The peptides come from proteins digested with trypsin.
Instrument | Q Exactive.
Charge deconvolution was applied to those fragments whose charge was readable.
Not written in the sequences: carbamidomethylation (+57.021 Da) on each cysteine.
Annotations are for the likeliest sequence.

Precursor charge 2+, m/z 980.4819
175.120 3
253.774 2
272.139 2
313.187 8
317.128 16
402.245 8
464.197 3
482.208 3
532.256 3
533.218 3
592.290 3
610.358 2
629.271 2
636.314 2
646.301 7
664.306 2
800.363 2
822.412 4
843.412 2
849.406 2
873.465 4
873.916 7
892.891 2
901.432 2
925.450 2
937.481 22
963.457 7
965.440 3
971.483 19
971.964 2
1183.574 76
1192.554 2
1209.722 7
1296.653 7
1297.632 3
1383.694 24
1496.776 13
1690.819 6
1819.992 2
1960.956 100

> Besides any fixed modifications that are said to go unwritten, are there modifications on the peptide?
No reportable modification.

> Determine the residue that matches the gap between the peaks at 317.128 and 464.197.
Spacing 147.069 -> phenylalanine (F), residue mass 147.068.

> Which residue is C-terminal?
Arginine [R].

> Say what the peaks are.
175.120 → y1 +R
402.245 → y3 +NL
843.412 → y6 +YYD
971.483 → y7 +K
1183.574 → y9 +PD
592.290 → y9++
1296.653 → y10 +I
1383.694 → y11 +S
1496.776 → y12 +L
822.412 → y13++ +F
317.128 → b3 +GMQ
464.197 → b4 +F
664.306 → b6 +LS
646.301 → b6-H2O
636.314 → a6
971.964 → prec-NH3++

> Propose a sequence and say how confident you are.
1. GMQFLSIPDKYYDNLR | confident, 99%

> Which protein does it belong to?
HNF-HNF class homeobox protein (Q0ZRG4), residues 777 to 792.

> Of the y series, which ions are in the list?
y1, y3, y6, y7, y9, y10, y11, y12 and y13.

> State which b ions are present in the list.
b3, b4 and b6.